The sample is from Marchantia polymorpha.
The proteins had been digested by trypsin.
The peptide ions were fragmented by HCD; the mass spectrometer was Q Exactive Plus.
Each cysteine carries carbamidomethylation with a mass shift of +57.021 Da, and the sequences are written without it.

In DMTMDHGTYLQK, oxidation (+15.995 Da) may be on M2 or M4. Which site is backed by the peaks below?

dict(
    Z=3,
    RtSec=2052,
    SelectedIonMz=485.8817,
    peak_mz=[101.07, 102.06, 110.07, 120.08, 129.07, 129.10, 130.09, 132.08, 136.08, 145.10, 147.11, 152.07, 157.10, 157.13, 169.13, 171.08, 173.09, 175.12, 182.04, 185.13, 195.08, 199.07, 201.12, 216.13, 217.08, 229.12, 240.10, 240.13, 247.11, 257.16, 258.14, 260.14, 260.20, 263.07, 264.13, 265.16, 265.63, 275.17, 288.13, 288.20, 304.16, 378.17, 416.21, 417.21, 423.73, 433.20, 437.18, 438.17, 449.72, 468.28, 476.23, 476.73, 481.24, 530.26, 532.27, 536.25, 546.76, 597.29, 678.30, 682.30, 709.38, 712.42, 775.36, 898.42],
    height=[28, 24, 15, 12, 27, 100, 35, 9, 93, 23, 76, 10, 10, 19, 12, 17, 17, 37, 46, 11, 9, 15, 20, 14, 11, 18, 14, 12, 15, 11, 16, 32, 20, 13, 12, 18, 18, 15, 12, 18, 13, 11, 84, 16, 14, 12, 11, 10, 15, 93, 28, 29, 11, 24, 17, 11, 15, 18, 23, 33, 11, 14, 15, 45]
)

DM[Oxidation]TMDHGTYLQK, modified at M2. What is seen for b2 at 263.07, y9 2+ at 546.76 and y10 2+ at 597.29 fits M2 and does not fit M4.

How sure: 0.99
Identified fragments: 101.07 is immonium Q | 110.07 is immonium H | 129.10 is y1-H2O | 130.09 is y1-NH3 | 136.08 is immonium Y | 147.11 is y1 | 199.07 is b2-CH4SO | 257.16 is y2-H2O | 258.14 is y2-NH3 | 263.07 is b2 | 275.17 is y2 | 423.73 is y7 2+ | 481.24 is y8 2+ | 546.76 is y9 2+ | 597.29 is y10 2+ | 709.38 is y6